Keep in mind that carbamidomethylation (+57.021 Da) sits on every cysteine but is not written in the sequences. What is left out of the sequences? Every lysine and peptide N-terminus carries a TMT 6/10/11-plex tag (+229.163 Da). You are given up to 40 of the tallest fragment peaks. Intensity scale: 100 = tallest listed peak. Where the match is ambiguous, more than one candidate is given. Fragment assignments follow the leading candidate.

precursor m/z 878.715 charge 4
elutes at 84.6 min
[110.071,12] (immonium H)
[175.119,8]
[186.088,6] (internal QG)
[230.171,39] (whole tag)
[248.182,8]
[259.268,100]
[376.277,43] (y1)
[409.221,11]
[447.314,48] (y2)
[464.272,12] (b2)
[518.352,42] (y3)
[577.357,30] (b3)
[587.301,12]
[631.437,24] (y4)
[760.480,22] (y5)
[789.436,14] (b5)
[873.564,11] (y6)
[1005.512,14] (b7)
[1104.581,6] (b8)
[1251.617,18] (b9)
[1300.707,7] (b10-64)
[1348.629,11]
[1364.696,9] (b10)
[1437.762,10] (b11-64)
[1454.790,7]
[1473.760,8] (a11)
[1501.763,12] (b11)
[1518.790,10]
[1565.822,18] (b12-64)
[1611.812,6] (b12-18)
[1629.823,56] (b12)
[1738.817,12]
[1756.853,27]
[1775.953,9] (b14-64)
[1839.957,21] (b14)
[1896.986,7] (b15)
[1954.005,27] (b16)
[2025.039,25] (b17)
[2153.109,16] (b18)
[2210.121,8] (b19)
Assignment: YALPN(deam)SEVM(ox)IHQPLGGAQGQATEIEIAAK
Confidence: secure
Calculated monoisotopic mass: 3510.8434 Da
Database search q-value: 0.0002
Protein's organism: Bacillus subtilis
Precursor neutral mass: 3510.831 Da
Residues whose order the peaks leave open: Y1-A2, P4-N5, S6-E7, P13-L14, Q20-E23

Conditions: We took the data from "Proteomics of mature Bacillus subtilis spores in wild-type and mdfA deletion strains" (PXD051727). The sample was obtained from Bacillus subtilis PY79. Sample conditions: strain: PY79; material: mature spores; extract: high pH reversed-phase peptide fraction; fraction: 3. Digested with trypsin. MS/MS acquired on Orbitrap Fusion.